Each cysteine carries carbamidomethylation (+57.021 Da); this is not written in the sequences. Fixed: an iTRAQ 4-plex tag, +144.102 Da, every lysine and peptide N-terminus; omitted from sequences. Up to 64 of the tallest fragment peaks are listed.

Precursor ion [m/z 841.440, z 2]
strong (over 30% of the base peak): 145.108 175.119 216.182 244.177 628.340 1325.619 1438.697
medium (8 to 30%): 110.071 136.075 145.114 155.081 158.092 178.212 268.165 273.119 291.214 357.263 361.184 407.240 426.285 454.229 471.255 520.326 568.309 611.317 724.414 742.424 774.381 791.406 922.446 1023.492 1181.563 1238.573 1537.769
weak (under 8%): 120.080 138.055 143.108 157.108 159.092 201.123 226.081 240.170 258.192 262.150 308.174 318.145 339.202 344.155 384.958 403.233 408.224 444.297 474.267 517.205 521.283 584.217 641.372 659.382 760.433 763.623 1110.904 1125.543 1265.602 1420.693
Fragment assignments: 175.12 y1, 361.18 y3, 474.27 y4, 628.34 y6, 791.41 y7, 922.45 y8, 1023.49 y9, 1181.56 y11, 1238.57 y12, 1325.62 y13, 1438.70 y14, 244.18 b1, 357.26 b2, 444.30 b3, 659.38 b6, 760.43 b7, 157.11 y1-H2O, 158.09 y1-NH3, 273.12 y2-NH3, 344.16 y3-NH3, 611.32 y6-NH3, 774.38 y7-NH3, 1420.69 y14-H2O, 426.29 b3-H2O, 641.37 b6-H2O, 742.42 b7-H2O, 216.18 a1, 155.08 internal PG, 201.12 internal LS, 268.17 internal PGI, 318.15 internal YPG, 339.20 internal PGIA, 454.23 internal PGIAD, 136.08 Y immonium, 145.11 intact tag
Possible identities:
1. VLSGGTTMYPGIADR (50%)
2. VLSGGTTMYPGLADR (50%)
The I/L forms fit the peaks equally well.

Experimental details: The sample under study is from Mus musculus. The sample: material: sperm; itraq mix: Cmtm4 knockout and wild type. Proteins were digested with trypsin. Data were collected on Q Exactive.